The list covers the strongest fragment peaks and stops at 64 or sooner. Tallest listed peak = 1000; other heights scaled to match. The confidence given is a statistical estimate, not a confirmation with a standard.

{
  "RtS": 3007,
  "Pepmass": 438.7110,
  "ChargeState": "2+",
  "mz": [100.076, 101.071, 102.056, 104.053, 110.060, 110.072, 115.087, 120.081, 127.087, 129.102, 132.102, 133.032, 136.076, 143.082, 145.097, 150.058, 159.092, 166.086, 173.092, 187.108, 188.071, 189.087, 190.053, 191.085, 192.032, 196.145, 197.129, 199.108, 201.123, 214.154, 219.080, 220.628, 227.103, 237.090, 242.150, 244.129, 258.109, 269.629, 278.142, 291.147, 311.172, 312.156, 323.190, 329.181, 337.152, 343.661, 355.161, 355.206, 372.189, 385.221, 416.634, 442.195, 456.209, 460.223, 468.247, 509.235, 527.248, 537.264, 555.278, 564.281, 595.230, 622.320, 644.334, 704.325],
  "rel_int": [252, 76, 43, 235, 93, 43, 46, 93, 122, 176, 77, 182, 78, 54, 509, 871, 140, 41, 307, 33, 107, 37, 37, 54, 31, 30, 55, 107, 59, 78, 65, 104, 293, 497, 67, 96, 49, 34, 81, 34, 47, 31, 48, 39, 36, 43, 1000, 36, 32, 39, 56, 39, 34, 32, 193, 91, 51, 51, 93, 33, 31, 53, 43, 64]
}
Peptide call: ATPEQISM (prob. 98%)
Modifications: none
Chemical formula: C36H61N9O14S
Cleavages seen: 4 of 7
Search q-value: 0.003
Peptide ends: one end was not made by the enzyme
Peak identities: {"101.071": "imm(Q)", "102.056": "imm(E)", "104.053": "imm(M)", "145.097": "a2", "150.058": "y1", "173.092": "b2", "219.080": "y2-H2O", "237.090": "y2", "242.150": "a3", "311.172": "int(QIS-H2O)", "329.181": "int(QIS)", "337.152": "int(PEQ-H2O)", "355.161": "int(PEQ)", "456.209": "int(TPEQ)", "460.223": "y4-H2O", "468.247": "int(PEQI)", "509.235": "b5-H2O", "527.248": "b5", "555.278": "int(PEQIS)", "622.320": "b6-H2O", "704.325": "y6"}

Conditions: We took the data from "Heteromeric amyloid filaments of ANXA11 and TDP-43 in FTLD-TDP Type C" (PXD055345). Sample organism: Homo sapiens. Conditions of this sample: material: prefrontal cortex, sarkosyl-insoluble filament extract; clinical group: FTLD-TDP type C; extract: sarkosyl-insoluble, chymotrypsin digest; fraction: 1. Peptides were generated by digestion with chymotrypsin. Instrument used: Q Exactive Plus. Fragmentation used: HCD.